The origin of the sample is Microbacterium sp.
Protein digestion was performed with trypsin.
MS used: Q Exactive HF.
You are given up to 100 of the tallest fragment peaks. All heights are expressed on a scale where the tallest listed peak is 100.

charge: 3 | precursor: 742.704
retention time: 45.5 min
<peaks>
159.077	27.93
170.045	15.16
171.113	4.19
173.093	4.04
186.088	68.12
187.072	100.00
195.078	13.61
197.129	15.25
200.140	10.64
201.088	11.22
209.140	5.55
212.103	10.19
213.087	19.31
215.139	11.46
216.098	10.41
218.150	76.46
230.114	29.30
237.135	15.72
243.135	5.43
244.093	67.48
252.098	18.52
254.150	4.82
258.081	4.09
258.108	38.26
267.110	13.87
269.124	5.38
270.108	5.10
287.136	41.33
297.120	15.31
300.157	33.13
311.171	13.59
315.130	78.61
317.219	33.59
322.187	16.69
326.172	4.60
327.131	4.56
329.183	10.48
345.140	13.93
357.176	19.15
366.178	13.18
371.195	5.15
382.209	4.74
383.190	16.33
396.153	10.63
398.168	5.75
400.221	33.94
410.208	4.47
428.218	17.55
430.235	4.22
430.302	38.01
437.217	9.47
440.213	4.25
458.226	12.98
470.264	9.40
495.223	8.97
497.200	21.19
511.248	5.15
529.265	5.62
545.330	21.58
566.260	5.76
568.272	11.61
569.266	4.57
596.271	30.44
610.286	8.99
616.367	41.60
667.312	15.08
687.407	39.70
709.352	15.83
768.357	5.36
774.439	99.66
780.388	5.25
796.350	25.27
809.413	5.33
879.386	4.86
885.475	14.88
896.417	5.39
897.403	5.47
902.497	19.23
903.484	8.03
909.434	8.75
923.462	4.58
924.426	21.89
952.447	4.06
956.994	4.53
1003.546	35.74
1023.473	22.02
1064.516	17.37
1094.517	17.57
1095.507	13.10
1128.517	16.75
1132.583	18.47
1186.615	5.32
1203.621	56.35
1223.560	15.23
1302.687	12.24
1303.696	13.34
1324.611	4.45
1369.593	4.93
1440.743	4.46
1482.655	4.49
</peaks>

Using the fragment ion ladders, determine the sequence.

The precursor has m/z 742.704 and charge 3+, which gives a neutral mass of 2225.090 Da.

y fragments, read from the C-terminus, starting with one water and one proton (19.018):
y2 218.150: +199.132 = tentatively A + K, order unknown
y3 317.219: +99.069 = V
y4 430.302: +113.083 = L/I
y5 545.330: +115.028 = D
y6 616.367: +71.037 = A
y7 687.407: +71.040 = A
y8 774.439: +87.032 = S
y9 902.497: +128.058 = Q
y10 1003.546: +101.049 = T
y11 1132.583: +129.037 = E
y12 1203.621: +71.038 = A
y13 1302.687: +99.066 = V
What is left from the last y ion to MH+: 923.41 = a gap (residues unknown)

The b series is read from the N-terminus and starts from a proton (1.007):
b ion 186.088: +185.081 = tentatively A + N, or G + Q, order unknown
b ion 315.130: +129.042 = E
b ion 428.218: +113.088 = L/I
b ion 529.265: +101.047 = T
b ion 1023.473: +494.208 = a gap (residues unknown)
b ion 1094.517: +71.044 = A
b ion 1223.560: +129.043 = E
b ion 1324.611: +101.051 = T

Given the precursor mass, the b ion at 529.265 and the y ion at 1302.687 break bonds that are 395.15 apart: a gap (residues unknown)

Partial sequence: {185.081}ELT{395.15}VAETQSAADLV{199.132}. Each L may be isoleucine.

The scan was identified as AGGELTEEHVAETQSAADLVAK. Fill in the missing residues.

185.081 Da is AGG, whose residues add up to 185.080.
395.15 Da is EEH, whose residues add up to 395.144.
199.132 Da is AK, whose residues add up to 199.132.
Peptide mass: 2225.081 Da (calculated).

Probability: 0.99
Interpreted peaks:
int(SA)	159.077
int(VA)	171.113
int(AE-CO)	173.093
b3	186.088
int(LT-H2O)	197.129
y2-H2O	200.140
int(AE)	201.088
int(HV-CO)	209.140
int(TQ-H2O)	212.103
int(LT)	215.139
int(QS)	216.098
y2	218.150
int(TQ)	230.114
int(HV)	237.135
int(EL)	243.135
int(GGE)	244.093
int(EH)	267.110
a4	287.136
b4-H2O	297.120
int(GEL)	300.157
b4	315.130
y3	317.219
int(SAAD)	345.140
int(EHV)	366.178
int(AADL)	371.195
int(EEH)	396.153
a5	400.221
b5-H2O	410.208
b5	428.218
y4	430.302
int(EEHV)	495.223
int(TEEH)	497.200
b6-H2O	511.248
b6	529.265
y5	545.330
y6	616.367
y7	687.407
y8	774.439
y9-NH3	885.475
y9	902.497
y10	1003.546
b10	1023.473
b11	1094.517
y11	1132.583
y12-NH3	1186.615
y12	1203.621
b12	1223.560
y13	1302.687
y13 13C	1303.696
b13	1324.611
Apparently also in the isolation window: ADAVGM(+15.99)NGTLTDFR/2 at m/z 742.35, with b2 187.072, b3 258.108, y2 322.187, b4 357.176, y3 437.217, y7 809.413, y8 923.462